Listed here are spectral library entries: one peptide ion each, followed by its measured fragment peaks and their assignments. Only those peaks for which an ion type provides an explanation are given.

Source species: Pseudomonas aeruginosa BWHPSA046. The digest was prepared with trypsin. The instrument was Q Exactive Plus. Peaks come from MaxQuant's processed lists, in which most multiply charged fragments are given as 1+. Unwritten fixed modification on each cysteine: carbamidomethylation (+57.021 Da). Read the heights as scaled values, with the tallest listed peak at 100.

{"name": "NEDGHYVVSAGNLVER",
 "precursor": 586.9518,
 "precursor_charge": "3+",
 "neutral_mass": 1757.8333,
 "mz_array": [136.0760, 175.1189, 216.0982, 244.0938, 403.2311, 630.3621, 687.3851, 716.2537, 815.3356, 845.4456, 944.5151],
 "intensity_array": [91.16, 100.00, 32.08, 22.03, 21.83, 29.74, 22.59, 22.60, 16.19, 37.27, 15.50],
 "label": ["Imm-Y", "y1", "a2", "b2", "y3", "y5", "y6", "b6", "b7", "y8", "y9"]}
Confidence: 0.99

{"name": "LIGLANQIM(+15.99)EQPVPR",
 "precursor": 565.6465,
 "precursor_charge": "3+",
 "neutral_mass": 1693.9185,
 "mz_array": [175.1190, 199.1804, 227.1749, 272.1721, 451.2674, 468.2949, 710.4189, 725.3904, 808.4262, 872.4347, 953.5046],
 "intensity_array": [11.54, 17.71, 7.75, 10.80, 6.07, 28.54, 3.63, 8.77, 3.60, 4.79, 100.00],
 "label": ["y1", "a2", "b2", "y2", "y4-NH3", "y4", "b7", "y6", "y7-CH4SO", "y7", "b9-NH3"]}
Confidence: 0.99

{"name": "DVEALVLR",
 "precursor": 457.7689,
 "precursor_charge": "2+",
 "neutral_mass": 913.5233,
 "mz_array": [72.0813, 84.0447, 86.0968, 88.0399, 102.0555, 157.1335, 158.0918, 175.1185, 185.1277, 187.1074, 213.1602, 215.1022, 288.2010, 344.1464, 387.2714, 500.3553, 571.3917, 682.4216, 700.4338],
 "intensity_array": [28.25, 4.16, 100.00, 6.41, 5.54, 2.72, 3.44, 37.60, 2.21, 92.97, 2.11, 24.16, 13.00, 9.29, 20.92, 17.55, 36.50, 6.63, 79.93],
 "label": ["Imm-V", "Imm-E-H2O", "Imm-L/I", "a1", "Imm-E", "int AL-CO", "y1-NH3", "y1", "int AL", "a2", "int LV", "b2", "y2", "b3", "y3", "y4", "y5", "y6-H2O", "y6"]}
Confidence: 0.99

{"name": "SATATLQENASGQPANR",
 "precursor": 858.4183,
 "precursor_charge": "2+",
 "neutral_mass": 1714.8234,
 "mz_array": [175.1185, 242.1509, 331.1602, 414.1972, 432.2104, 457.2522, 642.3330, 729.3629, 1043.4885, 1154.5305, 1171.5466, 1284.6136],
 "intensity_array": [18.53, 36.12, 14.83, 18.29, 12.47, 100.00, 17.11, 30.97, 71.83, 17.58, 82.93, 26.22],
 "label": ["y1", "int LQ", "b4", "b5-H2O", "b5", "y4", "y6", "y7", "y10", "y11-NH3", "y11", "y12"]}
Confidence: 0.99

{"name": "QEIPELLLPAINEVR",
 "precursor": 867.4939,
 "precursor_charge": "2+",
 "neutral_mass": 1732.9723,
 "mz_array": [169.0978, 175.1190, 199.1078, 227.1026, 230.1141, 240.0988, 241.0821, 258.1086, 274.1867, 340.1858, 343.2009, 353.1820, 354.1671, 371.1922, 453.2728, 566.3591, 580.2626, 597.2895, 693.3527, 710.3743, 798.4463, 911.5342, 1024.6228, 1137.6993, 1266.7428, 1363.7953, 1476.8691],
 "intensity_array": [2.75, 8.26, 2.79, 8.15, 6.35, 6.45, 3.63, 27.37, 1.52, 9.07, 1.24, 9.01, 1.40, 20.42, 5.96, 4.75, 2.45, 2.01, 2.03, 3.56, 52.88, 20.96, 14.50, 5.57, 2.75, 100.00, 2.80],
 "label": ["int PA", "y1", "int PE-CO", "int PE", "a2", "b2-H2O", "b2-NH3", "b2", "y2", "int EIP", "a3", "b3-H2O", "b3-NH3", "b3", "int IPEL", "int PELLL", "b5-NH3", "b5", "b6-NH3", "b6", "y7", "y8", "y9", "y10", "y11", "y12", "y13"]}
Confidence: 0.99